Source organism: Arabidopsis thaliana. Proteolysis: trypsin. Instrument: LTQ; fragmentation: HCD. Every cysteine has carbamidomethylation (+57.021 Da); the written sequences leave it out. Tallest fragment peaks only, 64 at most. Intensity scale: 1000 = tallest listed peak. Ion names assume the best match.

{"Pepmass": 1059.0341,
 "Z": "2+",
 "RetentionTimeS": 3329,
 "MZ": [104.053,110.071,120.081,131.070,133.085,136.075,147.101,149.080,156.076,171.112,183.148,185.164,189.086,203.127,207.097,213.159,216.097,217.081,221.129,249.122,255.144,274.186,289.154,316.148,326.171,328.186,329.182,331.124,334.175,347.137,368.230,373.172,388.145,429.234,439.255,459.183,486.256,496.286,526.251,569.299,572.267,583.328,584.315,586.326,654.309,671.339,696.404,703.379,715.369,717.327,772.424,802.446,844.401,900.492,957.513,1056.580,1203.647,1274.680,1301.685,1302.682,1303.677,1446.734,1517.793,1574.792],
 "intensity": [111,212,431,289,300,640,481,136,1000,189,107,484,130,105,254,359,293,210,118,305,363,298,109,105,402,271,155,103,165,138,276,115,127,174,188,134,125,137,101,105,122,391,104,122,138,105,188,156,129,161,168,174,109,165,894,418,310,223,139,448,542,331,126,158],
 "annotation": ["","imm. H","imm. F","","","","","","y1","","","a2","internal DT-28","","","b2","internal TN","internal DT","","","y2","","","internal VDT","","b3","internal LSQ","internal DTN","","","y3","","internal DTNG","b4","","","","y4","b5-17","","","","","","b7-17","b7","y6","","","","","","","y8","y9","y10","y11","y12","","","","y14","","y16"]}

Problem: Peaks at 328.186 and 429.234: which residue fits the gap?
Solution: Observed difference: 101.048. Matching residue: threonine (T). Residue mass: 101.048.

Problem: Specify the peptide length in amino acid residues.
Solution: Peptide length = 21 residues.

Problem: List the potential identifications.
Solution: LVDTNGAGDAFVGGFLSQLVH, 0.99

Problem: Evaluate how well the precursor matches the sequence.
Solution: Theoretical m/z 1059.0367; mass error -2.5 ppm.

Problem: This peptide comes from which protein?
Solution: Adenosine kinase 1 (ADK1, Q9SF85), residues 291 to 311; the same sequence is also encoded elsewhere (other genes: 2).

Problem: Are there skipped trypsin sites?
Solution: There are none.